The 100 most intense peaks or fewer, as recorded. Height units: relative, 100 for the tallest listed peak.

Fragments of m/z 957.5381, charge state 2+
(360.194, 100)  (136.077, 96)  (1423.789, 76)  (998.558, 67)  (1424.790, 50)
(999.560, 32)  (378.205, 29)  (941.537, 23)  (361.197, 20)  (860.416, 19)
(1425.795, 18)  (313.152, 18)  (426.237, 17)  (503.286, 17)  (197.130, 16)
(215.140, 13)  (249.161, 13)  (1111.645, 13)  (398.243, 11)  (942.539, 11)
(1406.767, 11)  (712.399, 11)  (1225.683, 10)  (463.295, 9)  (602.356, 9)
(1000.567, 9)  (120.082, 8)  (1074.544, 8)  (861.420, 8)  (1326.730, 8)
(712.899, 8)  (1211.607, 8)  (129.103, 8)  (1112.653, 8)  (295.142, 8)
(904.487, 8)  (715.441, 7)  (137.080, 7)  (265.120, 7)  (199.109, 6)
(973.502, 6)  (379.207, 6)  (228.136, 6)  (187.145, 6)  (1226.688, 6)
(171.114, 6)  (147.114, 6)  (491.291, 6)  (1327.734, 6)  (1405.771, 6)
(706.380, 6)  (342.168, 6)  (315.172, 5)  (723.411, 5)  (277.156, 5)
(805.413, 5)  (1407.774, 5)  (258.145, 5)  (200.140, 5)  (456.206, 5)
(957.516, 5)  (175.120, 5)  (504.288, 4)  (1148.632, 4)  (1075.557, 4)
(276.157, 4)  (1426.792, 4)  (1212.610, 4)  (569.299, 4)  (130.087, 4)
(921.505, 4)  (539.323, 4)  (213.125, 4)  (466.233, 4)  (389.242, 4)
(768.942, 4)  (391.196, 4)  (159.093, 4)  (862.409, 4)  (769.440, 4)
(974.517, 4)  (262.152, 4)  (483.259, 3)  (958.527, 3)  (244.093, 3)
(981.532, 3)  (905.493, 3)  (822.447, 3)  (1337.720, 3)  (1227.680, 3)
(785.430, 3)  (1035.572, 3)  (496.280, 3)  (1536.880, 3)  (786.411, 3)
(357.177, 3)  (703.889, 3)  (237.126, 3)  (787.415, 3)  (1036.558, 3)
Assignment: LTYLPTNIGPELVNLEK (prob. 99%)
Mass error: +5.6 ppm; Cleavages seen: 14 of 16; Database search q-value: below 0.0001; Measured neutral mass: 1913.062 Da
Identified fragments: 129.103 [y1-H2O] | 130.087 [y1-NH3] | 136.077 [immonium Y] | 137.080 [immonium Y 13C] | 147.114 [y1] | 171.114 [internal-IG] | 187.145 [a2] | 197.130 [b2-H2O] | 199.109 [internal-PT] | 200.140 [internal-NI-CO] | 215.140 [b2] | 228.136 [internal-NI] | 237.126 [internal-TY-CO] | 249.161 [internal-YL-CO] | 258.145 [y2-H2O] | 265.120 [internal-TY] | 276.157 [y2] | 277.156 [internal-YL] | 295.142 [internal-PTN-H2O] | 313.152 [internal-PTN] | 357.177 [internal-NLE] | 360.194 [b3-H2O] | 361.197 [b3-H2O 13C] | 378.205 [b3] | 379.207 [b3 13C] | 389.242 [y3] | 426.237 [internal-LPTN] | 463.295 [a4] | 483.259 [internal-PTNIG] | 491.291 [b4] | 503.286 [y4] | 504.288 [y4 13C] | 602.356 [y5] | 703.889 [y13-NH3²⁺] | 712.399 [y13²⁺] | 712.899 [y13²⁺ 13C] | 715.441 [y6] | 768.942 [y14²⁺] | 769.440 [y14²⁺ 13C] | 785.430 [b7-H2O] | 786.411 [b7-NH3] | 787.415 [b7-NH3 13C] | 941.537 [y8] | 942.539 [y8 13C] | 981.532 [y9-NH3] | 998.558 [y9] | 999.560 [y9 13C] | 1000.567 [y9 13C2] | 1111.645 [y10] | 1112.653 [y10 13C] | 1225.683 [y11] | 1226.688 [y11 13C] | 1326.730 [y12] | 1327.734 [y12 13C] | 1405.771 [y13-H2O] | 1406.767 [y13-NH3] | 1407.774 [y13-NH3 13C] | 1423.789 [y13] | 1424.790 [y13 13C] | 1425.795 [y13 13C2] | 1426.792 [y13 13C3] | 1536.880 [y14]

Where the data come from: This sample is of Arabidopsis thaliana origin. The sample: strain: Col-0; genotype: wild type; material: seedlings (cotyledons); treatment: lincomycin; time: 6 days after sowing; extract: soluble protein fraction. Cleavage enzyme: trypsin. Instrument | Q Exactive.